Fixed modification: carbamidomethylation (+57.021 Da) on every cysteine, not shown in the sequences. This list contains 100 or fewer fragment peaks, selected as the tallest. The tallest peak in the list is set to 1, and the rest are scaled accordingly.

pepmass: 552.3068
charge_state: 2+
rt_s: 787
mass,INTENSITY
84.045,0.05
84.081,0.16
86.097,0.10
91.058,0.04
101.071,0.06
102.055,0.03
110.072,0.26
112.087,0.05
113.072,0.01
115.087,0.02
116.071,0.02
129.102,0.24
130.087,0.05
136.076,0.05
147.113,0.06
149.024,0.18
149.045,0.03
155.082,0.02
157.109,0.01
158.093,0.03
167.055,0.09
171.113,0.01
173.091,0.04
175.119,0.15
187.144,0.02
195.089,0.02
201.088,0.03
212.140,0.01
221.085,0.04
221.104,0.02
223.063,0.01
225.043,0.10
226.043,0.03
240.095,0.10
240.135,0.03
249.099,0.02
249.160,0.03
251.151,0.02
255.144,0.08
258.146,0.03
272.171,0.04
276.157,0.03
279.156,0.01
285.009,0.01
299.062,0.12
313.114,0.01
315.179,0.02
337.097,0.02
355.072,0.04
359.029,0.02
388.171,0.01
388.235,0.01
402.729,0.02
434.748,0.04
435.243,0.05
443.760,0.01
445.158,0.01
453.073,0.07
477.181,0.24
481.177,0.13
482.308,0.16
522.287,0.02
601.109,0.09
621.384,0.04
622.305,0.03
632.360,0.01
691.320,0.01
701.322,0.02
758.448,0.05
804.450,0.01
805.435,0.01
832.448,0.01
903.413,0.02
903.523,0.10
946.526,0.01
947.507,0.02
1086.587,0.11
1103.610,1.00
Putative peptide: AEQHRPLPR
Confidence in the match: 99%
Molecular formula: C47H78N18O13 | Precursor mass error: -0.5 ppm | Share of listed intensity explained: 47% | Protein match: Putative rna binding motif protein 4,lark (G4V7B4) | Position in protein: 158-166 | Taxon: Schistosoma mansoni | Observed mass: 1102.599 Da
Peak labels:
E-H2O immonium	84.05
L/I immonium	86.10
Q immonium	101.07
E immonium	102.06
H immonium	110.07
R-NH3 immonium	112.09
y1-H2O	157.11
y1-NH3	158.09
a2	173.09
y1	175.12
b2	201.09
y2-NH3	255.14
y2	272.17
y6(2+)	388.24
y7-NH3(2+)	443.76
y4	482.31
y5-NH3	621.38
b5	622.31
y6-NH3	758.45
a7	804.45
b7	832.45
y7	903.52
parent	1103.61

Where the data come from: The sample comes from Schistosoma mansoni. Experimental condition: material: male head; time: adult, 45 days after mouse infection; sex: male. The enzyme used for digestion was trypsin.